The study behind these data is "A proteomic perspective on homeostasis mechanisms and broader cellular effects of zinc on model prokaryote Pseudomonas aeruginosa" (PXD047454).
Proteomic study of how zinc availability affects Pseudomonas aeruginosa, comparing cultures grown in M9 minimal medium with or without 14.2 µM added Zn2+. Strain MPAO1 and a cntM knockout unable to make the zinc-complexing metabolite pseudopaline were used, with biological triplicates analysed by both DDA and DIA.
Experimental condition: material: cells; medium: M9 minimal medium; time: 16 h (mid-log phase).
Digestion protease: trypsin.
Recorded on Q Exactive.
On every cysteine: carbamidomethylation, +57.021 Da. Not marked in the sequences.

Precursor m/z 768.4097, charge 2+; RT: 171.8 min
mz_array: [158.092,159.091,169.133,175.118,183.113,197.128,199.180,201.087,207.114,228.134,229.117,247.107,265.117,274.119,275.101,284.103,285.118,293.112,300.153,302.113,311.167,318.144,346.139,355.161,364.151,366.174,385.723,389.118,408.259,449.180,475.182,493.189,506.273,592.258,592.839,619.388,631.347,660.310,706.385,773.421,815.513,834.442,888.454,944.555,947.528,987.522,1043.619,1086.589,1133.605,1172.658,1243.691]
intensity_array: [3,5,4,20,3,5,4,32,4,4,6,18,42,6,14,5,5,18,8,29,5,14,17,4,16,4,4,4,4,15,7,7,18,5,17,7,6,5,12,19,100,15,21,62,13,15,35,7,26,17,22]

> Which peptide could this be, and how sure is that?
- EYAEVEPVILAFR (confident)

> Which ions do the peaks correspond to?
mz,ion
815.513,y7
944.555,y8
265.117,a2
1043.619,y9
201.087,internal-AE
1243.691,y11
175.118,y1
293.112,b2
346.139,b3-H2O
1172.658,y10
364.151,b3
275.101,b2-H2O
300.153,internal-AEV
619.388,y5
475.182,b4-H2O
493.189,b4
229.117,internal-EV
197.128,internal-PV
592.258,b5
408.259,y7^2
169.133,internal-PV-CO
158.092,y1-NH3